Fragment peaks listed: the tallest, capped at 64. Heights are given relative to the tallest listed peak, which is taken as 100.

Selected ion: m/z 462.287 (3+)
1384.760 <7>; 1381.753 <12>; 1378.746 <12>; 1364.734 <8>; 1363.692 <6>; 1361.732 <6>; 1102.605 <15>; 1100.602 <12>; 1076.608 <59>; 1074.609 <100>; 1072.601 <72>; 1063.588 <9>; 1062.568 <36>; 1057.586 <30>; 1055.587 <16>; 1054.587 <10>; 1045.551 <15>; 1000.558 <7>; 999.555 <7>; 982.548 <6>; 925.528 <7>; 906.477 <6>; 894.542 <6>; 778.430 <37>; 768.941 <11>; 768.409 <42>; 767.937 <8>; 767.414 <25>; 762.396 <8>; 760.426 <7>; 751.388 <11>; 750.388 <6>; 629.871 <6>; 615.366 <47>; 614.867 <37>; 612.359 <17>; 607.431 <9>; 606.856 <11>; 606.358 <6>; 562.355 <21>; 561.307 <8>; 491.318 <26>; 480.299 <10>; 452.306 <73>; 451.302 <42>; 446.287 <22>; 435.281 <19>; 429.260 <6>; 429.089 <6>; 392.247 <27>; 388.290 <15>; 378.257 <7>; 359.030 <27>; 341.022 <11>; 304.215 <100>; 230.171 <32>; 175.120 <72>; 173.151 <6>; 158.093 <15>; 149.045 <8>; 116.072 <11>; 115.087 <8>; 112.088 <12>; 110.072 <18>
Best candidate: (+304.21)-SVATDK(+304.21)R (confidence 0.98)
Modifications: a TMTpro tag on the N-terminus and a TMTpro tag on K6
Chemical formula: C47[13C]14H107N13[15N]4O18
Calculated mass: 1383.8331 Da
Backbone bonds with an ion: 5 of 6
Source protein: Rho guanine nucleotide exchange factor 11 (Arhgef11, Q68FM7)
Residues: 1065-1071
Fragment ions: 175.120 y1+ +R | 304.215 y2++ +K(+304.21) | 894.542 y5+ +ATD | 392.247 b1+ +(+304.21)-S | 491.318 b2+ +V | 562.355 b3+ +A | 778.430 b5+ +TD | 158.093 y1-NH3+ | 760.426 b5-H2O+ | 112.088 imm. R-NH3

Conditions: The sample derives from Mus musculus. Recorded for this sample: material: medial prefrontal cortex. The protease here was trypsin. Instrument for these spectra: Orbitrap Fusion Lumos.